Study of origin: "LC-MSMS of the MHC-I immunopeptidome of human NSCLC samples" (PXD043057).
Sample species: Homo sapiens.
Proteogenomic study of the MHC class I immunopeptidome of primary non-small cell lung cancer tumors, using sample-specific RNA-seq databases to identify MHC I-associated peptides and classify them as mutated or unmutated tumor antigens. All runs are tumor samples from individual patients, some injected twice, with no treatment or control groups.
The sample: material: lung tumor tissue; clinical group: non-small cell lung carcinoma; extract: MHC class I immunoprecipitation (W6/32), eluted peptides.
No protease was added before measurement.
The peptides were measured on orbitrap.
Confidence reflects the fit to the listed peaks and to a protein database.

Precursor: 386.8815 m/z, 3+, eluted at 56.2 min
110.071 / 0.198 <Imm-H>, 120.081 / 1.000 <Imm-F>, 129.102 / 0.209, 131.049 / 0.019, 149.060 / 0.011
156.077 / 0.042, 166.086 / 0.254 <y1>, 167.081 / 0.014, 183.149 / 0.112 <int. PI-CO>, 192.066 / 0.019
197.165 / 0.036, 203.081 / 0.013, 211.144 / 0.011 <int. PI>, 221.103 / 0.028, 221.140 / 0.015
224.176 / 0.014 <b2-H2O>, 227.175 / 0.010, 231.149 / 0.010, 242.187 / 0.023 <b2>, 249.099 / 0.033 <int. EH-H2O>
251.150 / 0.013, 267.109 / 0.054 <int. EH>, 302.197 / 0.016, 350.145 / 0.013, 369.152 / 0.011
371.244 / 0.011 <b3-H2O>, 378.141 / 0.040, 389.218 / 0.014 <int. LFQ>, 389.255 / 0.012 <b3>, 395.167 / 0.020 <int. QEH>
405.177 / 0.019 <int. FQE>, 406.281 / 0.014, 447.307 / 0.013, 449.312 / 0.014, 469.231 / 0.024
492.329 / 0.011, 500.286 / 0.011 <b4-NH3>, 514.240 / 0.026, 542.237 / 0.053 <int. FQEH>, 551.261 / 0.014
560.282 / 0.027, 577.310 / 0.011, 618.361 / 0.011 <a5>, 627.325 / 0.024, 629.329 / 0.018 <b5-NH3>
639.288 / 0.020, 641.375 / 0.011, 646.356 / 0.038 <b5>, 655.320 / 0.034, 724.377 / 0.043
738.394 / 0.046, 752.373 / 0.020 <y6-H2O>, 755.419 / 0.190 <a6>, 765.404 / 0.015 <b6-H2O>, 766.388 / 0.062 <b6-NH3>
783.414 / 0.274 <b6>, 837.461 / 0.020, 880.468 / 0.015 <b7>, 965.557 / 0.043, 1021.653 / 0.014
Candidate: KLFQEHPIF
Estimated probability: 0.99
Modified residues: none | Elemental formula: C57H83N13O13 | Precursor error: -0.6 ppm | Explained intensity: 73% | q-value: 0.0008 | Protein match: L-serine dehydratase/L-threonine deaminase (SDS, P20132) | Organism: Homo sapiens | Residues whose order the peaks leave open: K1-L2, Q4-E5